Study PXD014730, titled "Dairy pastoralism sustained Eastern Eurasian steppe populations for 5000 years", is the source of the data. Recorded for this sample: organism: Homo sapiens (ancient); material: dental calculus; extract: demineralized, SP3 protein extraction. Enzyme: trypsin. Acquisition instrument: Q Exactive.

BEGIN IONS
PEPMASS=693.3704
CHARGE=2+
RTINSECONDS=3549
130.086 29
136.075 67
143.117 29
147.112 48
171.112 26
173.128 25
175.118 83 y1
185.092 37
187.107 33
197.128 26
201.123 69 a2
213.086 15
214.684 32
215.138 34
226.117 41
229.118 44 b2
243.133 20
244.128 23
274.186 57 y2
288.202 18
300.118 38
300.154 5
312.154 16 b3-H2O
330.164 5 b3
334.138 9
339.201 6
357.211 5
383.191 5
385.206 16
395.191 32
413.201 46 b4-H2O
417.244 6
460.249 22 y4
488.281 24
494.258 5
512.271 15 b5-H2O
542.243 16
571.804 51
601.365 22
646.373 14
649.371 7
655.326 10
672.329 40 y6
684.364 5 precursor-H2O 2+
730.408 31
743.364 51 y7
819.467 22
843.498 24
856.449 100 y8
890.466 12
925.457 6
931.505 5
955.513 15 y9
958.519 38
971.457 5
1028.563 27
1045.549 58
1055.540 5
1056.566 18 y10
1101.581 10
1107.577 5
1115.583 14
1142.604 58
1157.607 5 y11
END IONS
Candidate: DITTVIAPDADVR, 0.99
Formula: C59H100N16O22
Error: +4.6 ppm
Bonds covered: 9 of 12
Precursor neutral mass: 1384.726 Da